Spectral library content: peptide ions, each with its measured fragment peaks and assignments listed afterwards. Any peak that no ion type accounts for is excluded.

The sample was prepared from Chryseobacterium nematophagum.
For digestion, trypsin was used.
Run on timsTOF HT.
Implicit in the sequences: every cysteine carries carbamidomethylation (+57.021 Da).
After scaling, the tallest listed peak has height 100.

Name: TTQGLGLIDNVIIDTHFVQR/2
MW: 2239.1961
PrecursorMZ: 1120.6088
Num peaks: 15
388.178 1 b(4)
558.296 1 b(6)
653.356 5 b(7)-H2O
671.382 1 b(7)
784.462 3 b(8)
787.426 3 y(6)
861.957 2 y(15)-NH3++
870.470 3 y(15)++
955.527 2 y(17)++
1015.533 6 y(8)
1019.552 3 y(18)++
1111.595 6 precursor-H2O++
1128.615 1 y(9)
1227.679 2 y(10)
2240.200 100 precursor
Conf.: 99%

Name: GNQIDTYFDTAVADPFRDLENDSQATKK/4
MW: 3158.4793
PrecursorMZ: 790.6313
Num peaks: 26
300.128 14 b(3)
362.136 10 internal-DTY-H2O
380.148 7 internal-DTY
413.216 7 b(4)
662.386 7 y(6)
891.458 7 y(8)
909.432 10 y(16)-NH3++
1102.538 6 y(20)-NH3++
1111.043 28 y(20)++
1308.588 4 b(12)-NH3
1374.149 6 y(24)++
1648.834 69 y(14)
1763.858 26 y(15)
1834.900 63 y(16)
1933.970 66 y(17)
2005.004 33 y(18)
2106.053 27 y(19)
2350.140 10 y(21)-H2O
2368.148 100 y(21)
2531.206 40 y(22)
2632.268 21 y(23)
2729.272 14 y(24)-H2O
2747.278 39 y(24)
2842.362 13 y(25)-H2O
2860.395 22 y(25)
2988.429 4 y(26)
Conf.: 99%

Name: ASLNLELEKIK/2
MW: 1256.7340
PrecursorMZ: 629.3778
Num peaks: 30
254.149 6 b(3)-H2O
315.165 7 internal-SLN
357.179 11 internal-NLE
371.227 3 y(6)-H2O++
386.204 12 b(4)
388.293 10 y(3)
428.253 4 internal-SLNL
470.259 5 internal-LNLE
471.293 10 a(5)
481.273 4 b(5)-H2O
482.259 10 b(5)-NH3
485.258 4 internal-LELE
499.287 6 b(5)
499.321 3 y(4)-H2O
500.276 7 internal-ELEK
517.335 23 y(4)
611.305 6 b(6)-NH3
741.414 3 b(7)
741.454 15 y(6)-H2O
742.442 3 y(6)-NH3
759.462 90 y(6)
852.442 5 b(8)-H2O
872.547 63 y(7)
968.578 4 y(8)-H2O
969.561 35 y(8)-NH3
986.589 100 y(8)
1081.660 3 y(9)-H2O
1099.677 46 y(9)
1186.704 21 y(10)
1257.740 80 precursor
Conf.: 99%